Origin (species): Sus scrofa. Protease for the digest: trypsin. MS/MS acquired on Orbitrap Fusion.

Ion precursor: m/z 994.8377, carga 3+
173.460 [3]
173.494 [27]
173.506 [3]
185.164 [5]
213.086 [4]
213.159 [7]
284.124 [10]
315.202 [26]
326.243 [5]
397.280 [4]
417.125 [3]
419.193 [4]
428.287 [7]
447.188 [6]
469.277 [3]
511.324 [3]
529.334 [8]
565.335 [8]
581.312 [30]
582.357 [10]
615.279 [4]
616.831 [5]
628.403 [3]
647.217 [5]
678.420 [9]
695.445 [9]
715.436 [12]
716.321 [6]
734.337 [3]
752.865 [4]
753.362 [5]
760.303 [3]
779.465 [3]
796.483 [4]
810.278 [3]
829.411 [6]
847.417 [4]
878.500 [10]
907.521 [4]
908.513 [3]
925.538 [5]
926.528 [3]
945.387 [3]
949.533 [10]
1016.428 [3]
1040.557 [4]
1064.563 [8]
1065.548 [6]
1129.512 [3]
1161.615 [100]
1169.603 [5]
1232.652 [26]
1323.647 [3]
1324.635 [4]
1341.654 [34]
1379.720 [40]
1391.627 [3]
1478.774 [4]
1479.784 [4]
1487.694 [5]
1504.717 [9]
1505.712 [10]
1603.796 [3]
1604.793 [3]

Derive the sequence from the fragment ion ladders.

Neutral mass 2981.491 Da (precursor m/z 994.8377, 3+).

y ladder, read from the C-terminal end, beginning with water plus a proton (19.018):
y ion 315.202: +296.184 = an unread stretch
y ion 428.287: +113.085 = L/I
y ion 529.334: +101.047 = T
y ion 628.403: +99.069 = V
y ion 715.436: +87.033 = S
y ion 878.500: +163.064 = Y
y ion 949.533: +71.033 = A
y ion 1064.563: +115.030 = D
y ion 1161.615: +97.052 = P
y ion 1232.652: +71.037 = A
y ion 1379.720: +147.068 = F
Remaining mass between the last y ion and MH+: 1602.78 = an unread stretch

b ions in order from the N-terminus, measured from a proton (1.007):
b2 213.159: +212.152 = a gap consistent with L/I + V
b3 326.243: +113.084 = L/I
b4 397.280: +71.037 = A
b5 511.324: +114.044 = N
b6 582.357: +71.033 = A
b7 695.445: +113.088 = L/I
b9 925.538: +230.093 = a gap consistent with E + T, or M + V
b10 1040.557: +115.019 = D
b11 1169.603: +129.046 = E
b13 1341.654: +172.051 = a gap consistent with D + G
b14 1504.717: +163.063 = Y
b15 1603.796: +99.079 = V

Reading, N- to C-terminus: <gap 212.152>LANAL<gap 230.093>DE<gap 172.051>YVFAPDAYSVTL<gap 296.184> (unresolved stretches are given as masses). I and L are not distinguished.

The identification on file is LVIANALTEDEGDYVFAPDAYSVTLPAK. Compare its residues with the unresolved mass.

LV accounts for the 212.152 gap (calc. 212.152).
TE accounts for the 230.093 gap (calc. 230.090).
GD accounts for the 172.051 gap (calc. 172.048).
PAK accounts for the 296.184 gap (calc. 296.185).
Total: 2981.491 Da calculated, 2981.491 Da from the precursor.

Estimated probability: 99%
Peak identities:
185.164: a2+
213.086: PD internal
213.159: b2+
284.124: APD internal
315.202: y3+
326.243: b3+
397.280: b4+
417.125: DEGD internal
428.287: y4+
447.188: PDAY internal
511.324: b5+
529.334: y5+
565.335: b6-NH3+
581.312: y11++
582.357: b6+
616.831: y12++
628.403: y6+
678.420: b7-NH3+
695.445: b7+
715.436: y7+
779.465: b8-NH3+
878.500: y8+
907.521: b9-H2O+
908.513: b9-NH3+
925.538: b9+
949.533: y9+
1040.557: b10+
1064.563: y10+
1161.615: y11+
1169.603: b11+
1232.652: y12+
1323.647: b13-H2O+
1324.635: b13-NH3+
1341.654: b13+
1379.720: y13+
1487.694: b14-NH3+
1504.717: b14+
1505.712: b14+ iso1
1603.796: b15+
1604.793: b15+ iso1